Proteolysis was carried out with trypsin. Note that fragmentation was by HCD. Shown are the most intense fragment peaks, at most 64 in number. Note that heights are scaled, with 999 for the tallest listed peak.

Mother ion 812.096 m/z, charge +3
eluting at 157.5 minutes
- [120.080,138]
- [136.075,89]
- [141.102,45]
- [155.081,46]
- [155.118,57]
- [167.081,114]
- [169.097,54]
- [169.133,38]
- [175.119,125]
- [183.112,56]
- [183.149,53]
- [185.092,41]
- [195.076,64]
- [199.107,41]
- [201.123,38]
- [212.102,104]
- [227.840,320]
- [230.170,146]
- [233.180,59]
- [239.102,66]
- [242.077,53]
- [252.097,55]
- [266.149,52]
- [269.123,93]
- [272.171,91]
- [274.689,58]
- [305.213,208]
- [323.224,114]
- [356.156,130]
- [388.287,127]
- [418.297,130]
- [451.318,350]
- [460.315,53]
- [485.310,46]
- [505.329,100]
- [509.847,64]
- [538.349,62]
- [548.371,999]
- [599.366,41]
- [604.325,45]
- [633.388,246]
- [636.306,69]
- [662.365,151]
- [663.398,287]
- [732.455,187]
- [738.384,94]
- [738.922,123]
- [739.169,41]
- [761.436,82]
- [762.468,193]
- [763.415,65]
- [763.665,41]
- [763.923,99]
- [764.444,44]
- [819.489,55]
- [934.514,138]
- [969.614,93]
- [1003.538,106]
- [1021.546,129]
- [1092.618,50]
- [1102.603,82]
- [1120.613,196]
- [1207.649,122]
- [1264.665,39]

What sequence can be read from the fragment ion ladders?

Given a precursor m/z of 812.096 and a charge of 3+, the neutral mass equals 2433.266 Da.

With water plus a proton (19.018) as the starting point, the y ladder from the C-terminus reads:
y1 451.318: +432.300 = K(+304.21)
y2 548.371: +97.053 = P
y3 663.398: +115.027 = D
y4 762.468: +99.070 = V
Subtracting the last y ion from MH+: 1671.81 = an unresolved gap

The b series goes from the N-terminus, and its starting value is a proton (1.007):
b1 418.297: +417.290 = L/I with the terminal +304.21
b2 505.329: +87.032 = S
b3 633.388: +128.059 = Q
b4 732.455: +99.067 = V
b5 819.489: +87.034 = S
b6 934.514: +115.025 = D
b7 1021.546: +87.032 = S
b8 1120.613: +99.067 = V
b9 1207.649: +87.036 = S
b10 1264.665: +57.016 = G

From b 1264.665, y 762.468 and the neutral mass: 408.15 = an unresolved gap

So far the sequence reads [TMTpro]-LSQVSDSVSG<408.15>VDPK[TMTpro], with masses in place of the unread parts. Mass does not tell L from I, so L stands for either.

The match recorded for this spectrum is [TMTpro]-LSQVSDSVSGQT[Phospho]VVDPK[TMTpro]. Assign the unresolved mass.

Gap 408.15 -> QT[Phospho]V (408.141)
Calculated mass 2433.265 Da; observed 2433.266 Da.

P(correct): 95%
Peak labels: 548.371 [y2] | 451.318 [y1] | 663.398 [y3] | 633.388 [b3] | 305.213 [intact tag] | 1120.613 [b8] | 762.468 [y4] | 732.455 [b4] | 934.514 [b6] | 418.297 [b1] | 1021.546 [b7] | 1207.649 [b9] | 1003.538 [b7-H2O] | 505.329 [b2] | 1102.603 [b8-H2O] | 274.689 [y2²⁺] | 819.489 [b5] | 1092.618 [a8] | 1264.665 [b10]